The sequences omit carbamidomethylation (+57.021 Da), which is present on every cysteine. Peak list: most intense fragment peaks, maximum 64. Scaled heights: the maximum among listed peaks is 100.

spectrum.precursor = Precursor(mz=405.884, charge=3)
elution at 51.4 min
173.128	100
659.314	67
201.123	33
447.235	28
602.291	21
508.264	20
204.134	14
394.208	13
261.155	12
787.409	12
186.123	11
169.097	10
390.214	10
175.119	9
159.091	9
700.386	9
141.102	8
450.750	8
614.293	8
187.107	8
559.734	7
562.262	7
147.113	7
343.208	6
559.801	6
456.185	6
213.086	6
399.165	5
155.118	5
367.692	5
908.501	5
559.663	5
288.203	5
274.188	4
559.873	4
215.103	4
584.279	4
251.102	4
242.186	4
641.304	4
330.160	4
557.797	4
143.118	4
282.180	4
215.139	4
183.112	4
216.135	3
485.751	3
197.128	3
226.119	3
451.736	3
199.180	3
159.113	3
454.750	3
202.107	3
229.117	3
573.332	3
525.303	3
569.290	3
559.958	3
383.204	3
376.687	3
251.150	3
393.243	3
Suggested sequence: TVDLKPDWGKG (high, 99%)
Backbone bonds with an ion: 9 of 10 | Taxon: Homo sapiens | Precursor neutral mass: 1214.630 Da | Residues whose order the peaks leave open: K10-G11
Peak assignments:
y2	204.134
y3	261.155
y4	447.235
y5	562.262
y6	659.314
y6 2+	330.160
y7	787.409
y7 2+	394.208
y8 2+	450.750
y9 2+	508.264
y10 2+	557.797
b2	201.123
y2-H2O	186.123
y2-NH3	187.107
y6-H2O	641.304
b2-H2O	183.112
a2	173.128
int. PD	213.086
int. VD	215.103
int. DL	229.117
int. LK	242.186
int. PDW	399.165
int. PDWG	456.185
int. PDWGK	584.279
immonium W	159.091

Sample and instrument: The sample derives from Homo sapiens. Conditions of this sample: strain: NB4; material: cells; medium: RPMI-1640; method: label-free nanoLC-MS/MS, Q Exactive, Top10 HCD. Ion dissociation was performed by HCD.